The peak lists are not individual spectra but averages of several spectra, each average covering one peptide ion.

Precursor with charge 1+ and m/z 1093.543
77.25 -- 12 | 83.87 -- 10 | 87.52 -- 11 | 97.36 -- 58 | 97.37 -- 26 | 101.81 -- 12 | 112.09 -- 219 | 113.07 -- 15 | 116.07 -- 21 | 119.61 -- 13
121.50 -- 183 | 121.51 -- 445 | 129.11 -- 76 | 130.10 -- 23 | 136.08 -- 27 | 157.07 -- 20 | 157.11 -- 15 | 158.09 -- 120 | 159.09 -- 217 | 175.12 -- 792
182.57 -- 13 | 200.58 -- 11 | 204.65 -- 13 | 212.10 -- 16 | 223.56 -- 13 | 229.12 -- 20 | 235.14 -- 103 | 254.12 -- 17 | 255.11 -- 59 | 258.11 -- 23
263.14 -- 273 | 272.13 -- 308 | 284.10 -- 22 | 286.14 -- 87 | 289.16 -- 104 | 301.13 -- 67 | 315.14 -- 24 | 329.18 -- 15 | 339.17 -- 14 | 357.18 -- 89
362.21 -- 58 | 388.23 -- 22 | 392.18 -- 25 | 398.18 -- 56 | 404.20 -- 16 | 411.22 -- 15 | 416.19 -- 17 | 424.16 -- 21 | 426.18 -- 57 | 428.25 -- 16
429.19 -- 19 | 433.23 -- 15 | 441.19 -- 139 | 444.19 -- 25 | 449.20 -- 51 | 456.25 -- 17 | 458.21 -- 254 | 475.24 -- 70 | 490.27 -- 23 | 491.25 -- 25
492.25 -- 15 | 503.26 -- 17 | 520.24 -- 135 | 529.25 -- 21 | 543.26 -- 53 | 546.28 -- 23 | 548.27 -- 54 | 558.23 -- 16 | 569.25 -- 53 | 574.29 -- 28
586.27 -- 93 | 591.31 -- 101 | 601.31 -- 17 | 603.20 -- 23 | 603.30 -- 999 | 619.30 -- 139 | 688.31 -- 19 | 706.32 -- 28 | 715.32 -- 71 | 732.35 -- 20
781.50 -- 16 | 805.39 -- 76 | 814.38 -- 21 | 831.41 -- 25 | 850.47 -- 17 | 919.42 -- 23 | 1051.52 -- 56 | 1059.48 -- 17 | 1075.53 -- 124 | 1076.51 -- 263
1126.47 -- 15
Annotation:
* 175.12 = y1 +R
* 289.16 = y2 +N
* 475.24 = y3 +W
* 546.28 = y4 +A
* 603.30 = y5 +G
* 732.35 = y6 +E
* 831.41 = y7 +V
* 263.14 = b2 +VY
* 362.21 = b3 +V
* 491.25 = b4 +E
* 548.27 = b5 +G
* 619.30 = b6 +A
* 805.39 = b7 +W
* 919.42 = b8 +N
* 157.11 = y1-H2O
* 529.25 = y4-NH3
* 586.27 = y5-NH3
* 715.32 = y6-NH3
* 814.38 = y7-NH3
* 601.31 = b6-H2O
* 235.14 = a2
* 591.31 = a6
* 1075.53 = p-H2O
* 1076.51 = p-NH3
* 229.12 = internal VE
* 258.11 = internal EGA
* 286.14 = internal VEG
* 301.13 = internal WN
* 315.14 = internal GAW
* 357.18 = internal VEGA
* 392.18 = internal YVE
* 429.19 = internal GAWN
* 444.19 = internal EGAW
* 449.20 = internal YVEG
* 112.09 = R-NH3 immonium
* 129.11 = R immonium
* 136.08 = Y immonium
* 159.09 = W immonium
Candidate peptides:
- VYVEGAWNR	very strong
Modifications: none; Calculated monoisotopic mass: 1092.5352 Da; Share of listed intensity explained: 63%; From protein: Protease 7 (ompT, P09169); Order not shown by the fragments: V1-Y2

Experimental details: Sample from Escherichia coli. Note that fragmentation was by HCD.